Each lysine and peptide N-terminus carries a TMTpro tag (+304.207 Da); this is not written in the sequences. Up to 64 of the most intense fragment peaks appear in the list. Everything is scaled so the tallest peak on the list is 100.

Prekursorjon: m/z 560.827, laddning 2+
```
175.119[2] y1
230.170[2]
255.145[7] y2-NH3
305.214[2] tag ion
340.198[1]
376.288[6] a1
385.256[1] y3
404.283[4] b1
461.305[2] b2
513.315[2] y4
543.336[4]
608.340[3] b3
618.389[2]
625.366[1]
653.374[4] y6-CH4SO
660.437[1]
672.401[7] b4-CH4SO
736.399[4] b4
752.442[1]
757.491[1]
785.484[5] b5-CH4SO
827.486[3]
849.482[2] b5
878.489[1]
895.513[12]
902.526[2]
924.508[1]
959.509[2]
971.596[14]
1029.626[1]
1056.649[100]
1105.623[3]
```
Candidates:
1) VGM[Oxidation]QIPR (secure)
Modified residues: oxidation on M3; Molecular formula: C42[13C]7H86N12[15N]2O13S; Matched intensity: 25%; Source protein: NADH-ubiquinone oxidoreductase 75 kDa subunit, mitochondrial (Ndufs1, Q91VD9); Taxon: Mus musculus; Neutral mass: 1119.639 Da; Order taken from the database: none

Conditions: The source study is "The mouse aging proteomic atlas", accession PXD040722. Sample source (organism): Mus musculus. The sample: strain: C57BL/6J; genotype: wild type; mixed in run: ages 6, 15, 24 and 30 months. Protease: trypsin. Data acquired on Orbitrap Fusion Lumos.